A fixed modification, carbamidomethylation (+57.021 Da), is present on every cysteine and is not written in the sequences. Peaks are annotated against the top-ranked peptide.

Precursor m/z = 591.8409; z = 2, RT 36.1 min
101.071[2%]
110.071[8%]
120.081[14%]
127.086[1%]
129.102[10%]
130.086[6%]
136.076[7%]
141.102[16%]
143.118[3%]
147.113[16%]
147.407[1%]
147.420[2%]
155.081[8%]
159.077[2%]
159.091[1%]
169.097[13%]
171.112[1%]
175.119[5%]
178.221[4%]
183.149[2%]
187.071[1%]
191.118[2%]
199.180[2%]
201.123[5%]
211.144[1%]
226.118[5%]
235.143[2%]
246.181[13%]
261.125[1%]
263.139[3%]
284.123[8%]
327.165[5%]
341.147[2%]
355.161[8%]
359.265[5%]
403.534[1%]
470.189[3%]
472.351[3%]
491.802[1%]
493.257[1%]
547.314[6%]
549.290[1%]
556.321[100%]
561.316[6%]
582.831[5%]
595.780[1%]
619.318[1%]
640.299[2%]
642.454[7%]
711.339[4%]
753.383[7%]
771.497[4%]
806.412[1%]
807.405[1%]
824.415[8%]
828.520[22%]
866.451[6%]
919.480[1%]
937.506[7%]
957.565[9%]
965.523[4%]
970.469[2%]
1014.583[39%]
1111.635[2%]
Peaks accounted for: 127.086: PG-CO internal; 129.102: y1-H2O; 130.086: y1-NH3; 141.102: a2; 143.118: GL-CO internal; 147.113: y1; 155.081: PG internal; 159.077: GE-CO internal; 169.097: b2; 171.112: GL internal; 187.071: GE internal; 226.118: b3; 246.181: y2; 284.123: PGE internal; 327.165: a4; 341.147: PGEG internal; 355.161: b4; 359.265: y3; 470.189: PGEGE internal; 472.351: y4; 547.314: y11-H2O^2; 556.321: y11^2; 582.831: p-H2O^2; 642.454: y6; 771.497: y7; 824.415: b9; 828.520: y8; 919.480: b10-H2O; 937.506: b10; 957.565: y9; 1014.583: y10; 1111.635: y11
First choice: APGEGEGLLIVK (prob. 99%)
PTMs: none
Molecular formula: C53H91N13O17
Theoretical neutral mass: 1181.6656 Da
Precursor error: +1.4 ppm
Matched intensity: 77%
Bonds covered: 10 of 11
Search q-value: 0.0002
Observed mass: 1181.667 Da
Cleavage: one end was not made by the enzyme
Order not shown by the fragments: G7-L8

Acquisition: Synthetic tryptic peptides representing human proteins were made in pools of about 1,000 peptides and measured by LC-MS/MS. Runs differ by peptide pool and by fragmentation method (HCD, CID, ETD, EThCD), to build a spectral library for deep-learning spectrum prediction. Conditions of this sample: run type: standard; material: synthetic tryptic peptide pool. Fragmentation was carried out by HCD, with Orbitrap Fusion ETD as the instrument. Origin: chemical peptide synthesis.